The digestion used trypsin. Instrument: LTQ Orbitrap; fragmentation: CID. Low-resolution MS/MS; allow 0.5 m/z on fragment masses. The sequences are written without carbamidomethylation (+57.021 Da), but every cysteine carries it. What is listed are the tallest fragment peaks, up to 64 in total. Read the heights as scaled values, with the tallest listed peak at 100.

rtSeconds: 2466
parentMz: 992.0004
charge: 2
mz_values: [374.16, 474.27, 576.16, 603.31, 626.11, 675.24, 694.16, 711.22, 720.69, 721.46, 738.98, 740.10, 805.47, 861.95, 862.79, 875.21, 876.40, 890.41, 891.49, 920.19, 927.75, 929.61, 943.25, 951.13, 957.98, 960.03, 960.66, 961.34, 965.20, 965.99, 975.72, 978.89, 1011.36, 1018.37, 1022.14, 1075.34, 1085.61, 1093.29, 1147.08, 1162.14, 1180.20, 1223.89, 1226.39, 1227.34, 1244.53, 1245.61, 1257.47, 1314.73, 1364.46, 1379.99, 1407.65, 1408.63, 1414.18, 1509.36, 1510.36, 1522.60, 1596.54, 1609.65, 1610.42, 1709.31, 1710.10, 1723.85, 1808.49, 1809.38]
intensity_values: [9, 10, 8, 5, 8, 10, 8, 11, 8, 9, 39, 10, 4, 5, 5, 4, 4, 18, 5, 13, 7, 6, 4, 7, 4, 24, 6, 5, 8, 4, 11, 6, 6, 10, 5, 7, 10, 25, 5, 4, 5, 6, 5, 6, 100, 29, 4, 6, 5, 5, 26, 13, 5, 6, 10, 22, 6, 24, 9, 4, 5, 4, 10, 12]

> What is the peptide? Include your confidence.
M(+15.99)ILSDYPEGASSLESLVR 0.99

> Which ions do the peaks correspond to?
1244.53 y12
738.98 b6
1245.61 y12 isotope
1407.65 y13
1093.29 b10
1609.65 y15
1522.60 y14
890.41 y8
1408.63 y13 isotope
711.22 a6
1018.37 y10
740.10 b6 isotope
474.27 y4
374.16 b3
721.46 b6-H2O
576.16 b5
965.20 b8
1075.34 b10-H2O
1596.54 b15
891.49 y8 isotope
861.95 y16++
961.34 y9
1226.39 y12-H2O
603.31 y5
1022.14 b9
805.47 y15++

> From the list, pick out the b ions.
b3, b5, b6, b8, b9, b10 and b15.